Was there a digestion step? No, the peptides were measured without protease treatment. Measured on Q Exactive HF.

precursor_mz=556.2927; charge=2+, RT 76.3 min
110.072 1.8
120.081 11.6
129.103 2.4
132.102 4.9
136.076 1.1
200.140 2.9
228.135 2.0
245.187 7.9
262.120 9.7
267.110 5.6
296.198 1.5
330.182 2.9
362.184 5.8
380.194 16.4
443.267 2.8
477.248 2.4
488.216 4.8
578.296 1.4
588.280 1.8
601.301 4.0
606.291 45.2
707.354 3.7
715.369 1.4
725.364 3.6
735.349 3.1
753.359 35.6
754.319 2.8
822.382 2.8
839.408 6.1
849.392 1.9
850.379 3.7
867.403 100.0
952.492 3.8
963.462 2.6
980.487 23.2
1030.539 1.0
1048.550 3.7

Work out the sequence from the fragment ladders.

Neutral precursor mass: 1110.571 Da, from m/z 556.2927 at charge 2+.

b ions, from the N-terminus, starting at a proton (1.007):
b2 267.110: +266.103 = tentatively E + H, order unknown
b3 380.194: +113.084 = L/I
b4 477.248: +97.054 = P
b5 606.291: +129.043 = E
b6 753.359: +147.068 = F
b7 867.403: +114.044 = N
b8 980.487: +113.084 = L/I
The gap from the last b ion to the whole peptide (MH+, less water) is 113.08, which corresponds to L/I

Combined: (266.103 Da)LPEFNLL. These steps give only the mass of each gap. Leu and Ile weigh the same, so both are written L.

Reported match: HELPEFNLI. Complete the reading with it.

Gap 266.103 -> HE (266.102)
The whole peptide comes to 1110.571 Da, against 1110.571 measured.

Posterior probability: 0.99
Peak assignments:
m/z 867.40: b7
m/z 606.29: b5
m/z 753.36: b6
m/z 980.49: b8
m/z 380.19: b3
m/z 120.08: immonium F
m/z 262.12: internal FN
m/z 245.19: y2
m/z 839.41: a7
m/z 362.18: b3-H2O
m/z 267.11: b2
m/z 132.10: y1
m/z 488.22: internal PEFN
m/z 601.30: internal PEFNL
m/z 952.49: a8
m/z 850.38: b7-NH3
m/z 725.36: a6
m/z 735.35: b6-H2O
m/z 200.14: internal NL-CO
m/z 963.46: b8-NH3
m/z 477.25: b4
m/z 228.14: internal NL
m/z 849.39: b7-H2O
m/z 110.07: immonium H
m/z 588.28: b5-H2O
m/z 715.37: y6-NH3
m/z 578.30: a5